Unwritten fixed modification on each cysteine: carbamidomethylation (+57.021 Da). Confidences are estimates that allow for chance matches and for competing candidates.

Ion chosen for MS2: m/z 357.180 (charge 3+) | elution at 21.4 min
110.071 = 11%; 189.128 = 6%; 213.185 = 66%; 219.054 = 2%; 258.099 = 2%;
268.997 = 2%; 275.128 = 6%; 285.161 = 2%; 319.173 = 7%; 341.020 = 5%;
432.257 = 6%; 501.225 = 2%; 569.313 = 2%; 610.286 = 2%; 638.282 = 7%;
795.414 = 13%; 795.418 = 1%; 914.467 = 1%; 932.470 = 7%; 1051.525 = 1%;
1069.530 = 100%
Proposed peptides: {"HHPEHLSGR": "99%"}
Calculated mass: 1068.5213 Da
Backbone bonds with an ion: 5 of 8
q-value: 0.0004
Neutral mass: 1068.518 Da
Residues the ladder does not order: P3-E4, S7-R9
Peaks accounted for: 110.071 immonium H, 275.128 b2, 285.161 y5++, 319.173 y3, 432.257 y4, 501.225 b4, 569.313 y5, 610.286 a5, 638.282 b5, 795.414 y7, 914.467 y8-H2O, 932.470 y8, 1069.530 precursor

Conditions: Species in the dataset: Pan troglodytes and Pongo pygmaeus. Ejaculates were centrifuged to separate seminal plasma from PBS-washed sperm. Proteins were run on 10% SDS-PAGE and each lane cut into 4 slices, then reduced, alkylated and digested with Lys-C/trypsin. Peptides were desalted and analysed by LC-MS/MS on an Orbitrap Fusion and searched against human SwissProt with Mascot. Experimental condition: material: seminal plasma. Protein digestion was performed with trypsin. Data were collected on Orbitrap Fusion.